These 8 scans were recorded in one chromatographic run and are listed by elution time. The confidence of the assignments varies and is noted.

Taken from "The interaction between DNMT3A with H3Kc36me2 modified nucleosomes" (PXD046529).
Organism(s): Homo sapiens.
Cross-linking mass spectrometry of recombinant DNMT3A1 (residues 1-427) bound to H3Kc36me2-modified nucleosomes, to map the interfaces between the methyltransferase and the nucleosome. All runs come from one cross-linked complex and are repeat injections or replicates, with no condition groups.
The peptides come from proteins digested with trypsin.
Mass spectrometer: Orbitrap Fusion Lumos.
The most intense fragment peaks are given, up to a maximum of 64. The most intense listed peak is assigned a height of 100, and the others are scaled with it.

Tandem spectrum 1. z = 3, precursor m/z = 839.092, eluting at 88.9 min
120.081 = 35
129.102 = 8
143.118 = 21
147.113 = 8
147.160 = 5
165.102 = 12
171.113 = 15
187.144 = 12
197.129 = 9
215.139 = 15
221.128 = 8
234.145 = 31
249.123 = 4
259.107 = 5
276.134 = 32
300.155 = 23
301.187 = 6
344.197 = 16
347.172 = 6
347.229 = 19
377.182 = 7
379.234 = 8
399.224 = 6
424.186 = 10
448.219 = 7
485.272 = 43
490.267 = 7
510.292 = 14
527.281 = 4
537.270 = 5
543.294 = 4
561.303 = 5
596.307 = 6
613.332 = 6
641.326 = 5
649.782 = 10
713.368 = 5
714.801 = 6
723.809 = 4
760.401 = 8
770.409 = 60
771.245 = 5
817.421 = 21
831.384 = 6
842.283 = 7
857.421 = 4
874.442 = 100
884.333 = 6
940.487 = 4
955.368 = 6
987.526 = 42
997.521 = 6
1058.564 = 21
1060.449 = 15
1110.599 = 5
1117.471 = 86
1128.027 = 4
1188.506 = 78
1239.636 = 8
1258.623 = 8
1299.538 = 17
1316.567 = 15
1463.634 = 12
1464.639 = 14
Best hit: AVEVQNKPM(ox)IEW(ox)ALGGFQPSGPK
Chance of being right: 55%
Lower-ranked matches: AVEVQNKP(ox)M(ox)IEWALGGFQPSGPK (15%)
Too few site-determining ions to place the modification firmly.
Annotated peaks under the best match: y(1) 147.113 | y(3) 301.187 | y(5) 485.272 | y(6) 613.332 | y(7) 760.401 | y(8) 817.421 | y(9) 874.442 | y(10) 987.526 | y(11) 1058.564 | b(2) 171.113 | b(3) 300.155 | b(4) 399.224 | b(5) 527.281 | b(6) 641.326 | y(1)-H2O 129.102 | y(6)-NH3 596.307 | y(9)-NH3 857.421 | a(2) 143.118 | immonium F 120.081

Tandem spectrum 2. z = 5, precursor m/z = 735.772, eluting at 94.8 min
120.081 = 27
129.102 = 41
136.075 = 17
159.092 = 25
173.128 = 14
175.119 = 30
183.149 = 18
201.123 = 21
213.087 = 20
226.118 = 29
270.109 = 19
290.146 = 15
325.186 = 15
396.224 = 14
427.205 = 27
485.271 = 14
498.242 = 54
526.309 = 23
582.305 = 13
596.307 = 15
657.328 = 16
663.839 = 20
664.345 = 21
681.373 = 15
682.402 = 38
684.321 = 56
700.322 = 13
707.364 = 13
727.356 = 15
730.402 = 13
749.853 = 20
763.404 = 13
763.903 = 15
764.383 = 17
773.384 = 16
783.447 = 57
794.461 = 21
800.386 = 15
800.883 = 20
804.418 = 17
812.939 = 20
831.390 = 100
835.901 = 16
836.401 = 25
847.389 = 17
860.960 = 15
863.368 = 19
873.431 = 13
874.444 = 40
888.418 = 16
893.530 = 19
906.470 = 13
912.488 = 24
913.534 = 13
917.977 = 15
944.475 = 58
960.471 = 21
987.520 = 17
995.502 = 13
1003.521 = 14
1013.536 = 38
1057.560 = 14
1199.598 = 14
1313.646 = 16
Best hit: VTVEHPDKLEEK(cam)FPQVAATGDGPDIIFWAHDR
Chance of being right: 50%
Lower-ranked matches: VTVEHPDKLEE(cam)KFPQVAATGDGPDIIFWAHDR (5%); VTVEHPDKLE(cam)EKFPQVAATGDGPDIIFWAHDR (5%)
Too few site-determining ions to place the modification firmly.
Annotated peaks under the best match: y(1) 175.119 | y(2) 290.146 | y(3) 427.205 | y(4) 498.242 | y(5) 684.321 | y(6) 831.390 | y(7) 944.475 | y(8) 1057.560 | y(11)(2+) 663.839 | y(13)(2+) 749.853 | y(14)(2+) 800.386 | y(15)(2+) 835.901 | y(21)(2+) 1199.598 | b(2) 201.123 | b(8) 906.470 | b(15)(2+) 917.977 | b(24)(3+) 873.431 | a(2) 173.128 | int DGP 270.109 | int PQV 325.186 | int PQVA 396.224 | immonium F 120.081 | immonium W 159.092 | y(11)(2+) isotope 664.345 | y(14)(2+) isotope 800.883 | y(15)(2+) isotope 836.401

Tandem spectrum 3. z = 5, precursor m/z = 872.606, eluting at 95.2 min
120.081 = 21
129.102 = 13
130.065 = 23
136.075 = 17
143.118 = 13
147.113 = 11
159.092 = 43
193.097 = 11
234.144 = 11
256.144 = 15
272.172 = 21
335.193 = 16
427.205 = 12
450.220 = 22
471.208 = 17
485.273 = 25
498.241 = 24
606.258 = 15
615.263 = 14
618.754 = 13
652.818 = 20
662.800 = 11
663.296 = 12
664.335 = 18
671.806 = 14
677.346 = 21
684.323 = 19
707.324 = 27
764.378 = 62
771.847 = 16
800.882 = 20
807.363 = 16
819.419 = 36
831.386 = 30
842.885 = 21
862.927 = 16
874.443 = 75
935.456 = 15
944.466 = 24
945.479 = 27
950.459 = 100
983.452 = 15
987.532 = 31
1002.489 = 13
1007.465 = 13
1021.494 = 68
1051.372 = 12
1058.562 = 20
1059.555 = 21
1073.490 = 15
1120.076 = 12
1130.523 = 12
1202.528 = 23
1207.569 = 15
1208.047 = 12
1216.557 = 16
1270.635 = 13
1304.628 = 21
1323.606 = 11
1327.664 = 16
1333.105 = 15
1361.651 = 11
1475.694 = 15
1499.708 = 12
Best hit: NKHM(ox)NADTDYSIAEAAFNK(ac)GETAMTINGPWAWSNIDTSK selected as M+1
Chance of being right: 40%
Lower-ranked matches: NKHMNADTDYSIAEAAFNK(ac)GETAM(ox)TINGPWAWSNIDTSK selected as M+1 (30%); NK(ac)HMNADTDYSIAEAAFNKGETAM(ox)TINGPWAWSNIDTSK selected as M+1 (15%)
Too few site-determining ions to place the modification firmly.
Protein: Maltose/maltodextrin-binding periplasmic protein (malE, P0AEX9)
Protein's organism: Escherichia coli
Annotated peaks under the best match: y(1) 147.113 | y(2) 234.144 | y(3) 335.193 | y(4) 450.220 | y(6) 677.346 | y(7) 764.378 | y(8) 950.459 | y(9) 1021.494 | y(10) 1207.569 | y(11) 1304.628 | y(11)(2+) 652.818 | y(12) 1361.651 | y(13) 1475.694 | y(1)-H2O 129.102 | immonium F 120.081 | immonium Y 136.075 | immonium K(ac) 143.118

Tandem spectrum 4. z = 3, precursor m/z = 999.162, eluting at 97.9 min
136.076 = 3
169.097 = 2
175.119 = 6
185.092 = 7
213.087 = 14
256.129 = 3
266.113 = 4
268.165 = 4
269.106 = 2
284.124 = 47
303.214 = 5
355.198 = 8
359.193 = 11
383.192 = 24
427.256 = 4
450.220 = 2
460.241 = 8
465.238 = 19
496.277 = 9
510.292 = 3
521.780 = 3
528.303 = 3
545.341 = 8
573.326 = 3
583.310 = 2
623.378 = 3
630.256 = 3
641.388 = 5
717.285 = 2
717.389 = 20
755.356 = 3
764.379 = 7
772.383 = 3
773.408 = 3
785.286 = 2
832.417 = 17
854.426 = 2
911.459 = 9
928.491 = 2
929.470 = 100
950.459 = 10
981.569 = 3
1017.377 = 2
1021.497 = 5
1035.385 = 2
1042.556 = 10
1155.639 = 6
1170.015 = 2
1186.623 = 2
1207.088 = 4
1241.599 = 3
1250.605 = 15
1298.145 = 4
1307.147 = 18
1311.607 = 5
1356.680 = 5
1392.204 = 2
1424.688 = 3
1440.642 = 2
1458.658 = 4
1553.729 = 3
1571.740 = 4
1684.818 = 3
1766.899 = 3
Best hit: no confident match

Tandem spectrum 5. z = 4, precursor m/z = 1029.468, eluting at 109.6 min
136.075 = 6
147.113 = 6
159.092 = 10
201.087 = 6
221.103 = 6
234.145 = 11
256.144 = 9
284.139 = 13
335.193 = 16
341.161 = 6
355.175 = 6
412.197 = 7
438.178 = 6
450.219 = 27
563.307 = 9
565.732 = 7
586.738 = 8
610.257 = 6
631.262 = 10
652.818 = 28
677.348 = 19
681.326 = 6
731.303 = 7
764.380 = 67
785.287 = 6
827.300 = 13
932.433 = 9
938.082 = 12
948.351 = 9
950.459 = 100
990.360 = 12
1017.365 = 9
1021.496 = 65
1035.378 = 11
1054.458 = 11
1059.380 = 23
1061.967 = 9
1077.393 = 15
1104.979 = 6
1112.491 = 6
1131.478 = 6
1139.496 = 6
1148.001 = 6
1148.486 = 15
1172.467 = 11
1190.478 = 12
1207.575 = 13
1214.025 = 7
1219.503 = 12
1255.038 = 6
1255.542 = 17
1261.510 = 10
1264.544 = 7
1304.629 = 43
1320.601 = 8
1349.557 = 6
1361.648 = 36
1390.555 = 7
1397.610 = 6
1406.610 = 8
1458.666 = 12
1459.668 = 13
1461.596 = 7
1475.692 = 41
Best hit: HMNADTDYSIAEAAFNK(cam)GETAMTINGPWAWSNIDTSK
Chance of being right: 35%
Lower-ranked matches: HMNADTDYSIAE(cam)AAFNKGETAMTINGPWAWSNIDTSK (20%); HMNADTDYSIAEAAFNKGE(cam)TAMTINGPWAWSNIDTSK (15%)
Too few site-determining ions to place the modification firmly.
Annotated peaks under the best match: y(1) 147.113 | y(2) 234.145 | y(3) 335.193 | y(4) 450.219 | y(5) 563.307 | y(6) 677.348 | y(7) 764.380 | y(8) 950.459 | y(9) 1021.496 | y(10) 1207.575 | y(11) 1304.629 | y(11)(2+) 652.818 | y(12) 1361.648 | y(12)(2+) 681.326 | y(13) 1475.692 | b(7) 785.287 | b(8) 948.351 | b(9) 1035.378 | b(11) 1219.503 | b(11)(2+) 610.257 | b(19)(2+) 1061.967 | b(20)(2+) 1112.491 | b(21)(2+) 1148.001 | b(24)(2+) 1320.601 | y(13)-NH3 1458.666 | b(9)-H2O 1017.365 | b(10)-H2O(2+) 565.732 | b(21)-NH3(2+) 1139.496 | b(23)-H2O(2+) 1255.038 | b(23)-NH3(2+) 1255.542 | b(26)-NH3(2+) 1397.610 | int AE 201.087 | int PW-CO 256.144 | int PW 284.139 | int GPW 341.161 | int PWA 355.175 | int GPWA 412.197 | immonium Y 136.075 | y(13)-NH3 isotope 1459.668

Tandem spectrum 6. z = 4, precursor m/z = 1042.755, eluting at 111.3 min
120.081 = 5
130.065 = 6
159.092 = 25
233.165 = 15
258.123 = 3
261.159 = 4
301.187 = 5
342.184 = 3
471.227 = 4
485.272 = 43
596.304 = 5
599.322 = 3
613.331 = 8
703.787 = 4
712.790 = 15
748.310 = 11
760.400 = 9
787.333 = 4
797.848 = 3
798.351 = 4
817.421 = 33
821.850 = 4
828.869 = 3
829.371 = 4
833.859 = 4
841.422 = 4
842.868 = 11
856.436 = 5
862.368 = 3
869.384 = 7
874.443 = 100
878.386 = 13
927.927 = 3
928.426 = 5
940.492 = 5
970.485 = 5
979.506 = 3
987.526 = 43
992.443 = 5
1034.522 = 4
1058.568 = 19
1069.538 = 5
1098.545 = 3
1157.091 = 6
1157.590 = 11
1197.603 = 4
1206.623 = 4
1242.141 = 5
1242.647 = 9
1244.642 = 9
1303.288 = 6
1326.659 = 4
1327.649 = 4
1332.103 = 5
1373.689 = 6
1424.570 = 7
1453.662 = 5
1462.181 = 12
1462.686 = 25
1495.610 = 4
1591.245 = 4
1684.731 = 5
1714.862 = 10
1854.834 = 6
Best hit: unknown

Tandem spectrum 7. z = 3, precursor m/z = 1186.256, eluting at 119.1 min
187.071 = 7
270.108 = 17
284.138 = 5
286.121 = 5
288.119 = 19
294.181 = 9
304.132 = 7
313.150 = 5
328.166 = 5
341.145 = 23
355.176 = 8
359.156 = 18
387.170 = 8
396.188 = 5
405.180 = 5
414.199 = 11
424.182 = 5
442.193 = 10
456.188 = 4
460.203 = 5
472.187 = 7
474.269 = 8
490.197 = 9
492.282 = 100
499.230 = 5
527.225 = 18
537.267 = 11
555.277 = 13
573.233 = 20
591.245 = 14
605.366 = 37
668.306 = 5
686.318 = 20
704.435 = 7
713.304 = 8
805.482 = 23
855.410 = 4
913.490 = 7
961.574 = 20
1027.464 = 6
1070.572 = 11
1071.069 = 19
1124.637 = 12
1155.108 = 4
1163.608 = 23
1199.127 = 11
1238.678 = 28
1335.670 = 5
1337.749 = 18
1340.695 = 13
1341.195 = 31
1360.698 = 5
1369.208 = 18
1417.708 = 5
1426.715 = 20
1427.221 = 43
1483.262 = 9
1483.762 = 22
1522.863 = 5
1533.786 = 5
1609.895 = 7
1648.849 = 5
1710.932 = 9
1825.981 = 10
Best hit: GETAMTINGPW(ox)AWSNIDTSK(ac)VNYGVTVLPTFK selected as M+1
Chance of being right: 45%
Lower-ranked matches: GETAMTINGPWAW(ox)SNIDTSK(ac)VNYGVTVLPTFK selected as M+1 (45%); GETAMTINGP(ox)WAWSNIDTSK(ac)VNYGVTVLPTFK selected as M+1 (10%)
Too few site-determining ions to place the modification firmly.
Protein: Maltose/maltodextrin-binding periplasmic protein (malE, P0AEX9)
Protein's organism: Escherichia coli
Annotated peaks under the best match: y(2) 294.181 | y(4) 492.282 | y(5) 605.366 | y(6) 704.435 | y(7) 805.482 | y(9) 961.574 | y(10) 1124.637 | y(11) 1238.678 | y(12) 1337.749 | y(23)(2+) 1341.195 | y(25)(2+) 1426.715 | y(26)(2+) 1483.262 | y(27)(2+) 1533.786 | b(2) 187.071 | b(3) 288.119 | b(4) 359.156 | b(5) 490.197 | b(6) 591.245 | y(4)-H2O 474.269 | y(24)-H2O(2+) 1360.698 | y(25)-H2O(2+) 1417.708 | b(3)-H2O 270.108 | b(4)-H2O 341.145 | b(5)-H2O 472.187 | b(6)-H2O 573.233 | b(7)-H2O 686.318 | int TAM-H2O 286.121 | int TAM 304.132 | int TAMT 405.180 | y(25)(2+) isotope 1427.221 | y(26)(2+) isotope 1483.762

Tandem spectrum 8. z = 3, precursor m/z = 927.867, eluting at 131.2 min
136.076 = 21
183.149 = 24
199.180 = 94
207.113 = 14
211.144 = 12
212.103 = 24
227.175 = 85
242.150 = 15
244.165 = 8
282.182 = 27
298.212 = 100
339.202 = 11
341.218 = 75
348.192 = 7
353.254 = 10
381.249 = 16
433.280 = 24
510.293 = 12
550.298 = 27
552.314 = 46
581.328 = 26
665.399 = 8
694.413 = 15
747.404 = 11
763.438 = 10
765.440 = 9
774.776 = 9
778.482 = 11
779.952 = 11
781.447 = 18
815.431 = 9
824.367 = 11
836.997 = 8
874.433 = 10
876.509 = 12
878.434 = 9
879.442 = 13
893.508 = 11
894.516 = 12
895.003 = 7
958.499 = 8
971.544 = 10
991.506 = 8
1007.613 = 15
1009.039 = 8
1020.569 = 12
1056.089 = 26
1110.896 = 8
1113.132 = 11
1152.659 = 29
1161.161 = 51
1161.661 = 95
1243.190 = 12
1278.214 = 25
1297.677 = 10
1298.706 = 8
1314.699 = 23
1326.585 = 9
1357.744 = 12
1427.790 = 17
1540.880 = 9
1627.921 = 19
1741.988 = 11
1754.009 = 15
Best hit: none found